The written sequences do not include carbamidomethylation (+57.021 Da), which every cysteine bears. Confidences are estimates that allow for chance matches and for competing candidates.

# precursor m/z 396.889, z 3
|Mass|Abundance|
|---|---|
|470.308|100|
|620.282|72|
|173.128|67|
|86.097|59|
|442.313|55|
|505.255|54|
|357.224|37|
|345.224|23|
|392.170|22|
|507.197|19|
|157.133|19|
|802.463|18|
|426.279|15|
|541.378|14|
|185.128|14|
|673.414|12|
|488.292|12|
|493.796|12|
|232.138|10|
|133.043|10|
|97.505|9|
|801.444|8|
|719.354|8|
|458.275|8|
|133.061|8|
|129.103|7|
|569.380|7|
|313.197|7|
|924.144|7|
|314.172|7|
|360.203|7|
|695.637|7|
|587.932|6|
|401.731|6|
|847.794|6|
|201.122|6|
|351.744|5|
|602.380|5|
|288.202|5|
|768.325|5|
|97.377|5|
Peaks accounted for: 470.308 b4 | 620.282 y5 | 173.128 int VT-CO | 86.097 Imm-L/I | 442.313 a4 | 505.255 y4 | 357.224 b3 | 345.224 y3 | 541.378 a5 | 133.043 Imm-C(cam) | 719.354 y6 | 569.380 b5 | 201.122 int VT | 288.202 y2
Best candidate: RVTIVDCGRL, probability 99%
Modifications: only the fixed ones
Theoretical neutral mass: 1187.6445 Da
Matched intensity: 66%
Bond coverage: 6 of 9
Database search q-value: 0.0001
Measured neutral mass: 1187.645 Da

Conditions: Species listed for the study: Leishmania tarentolae and Trypanosoma cruzi cruzi. The sample was digested using trypsin. The mass spectrometer was Q Exactive.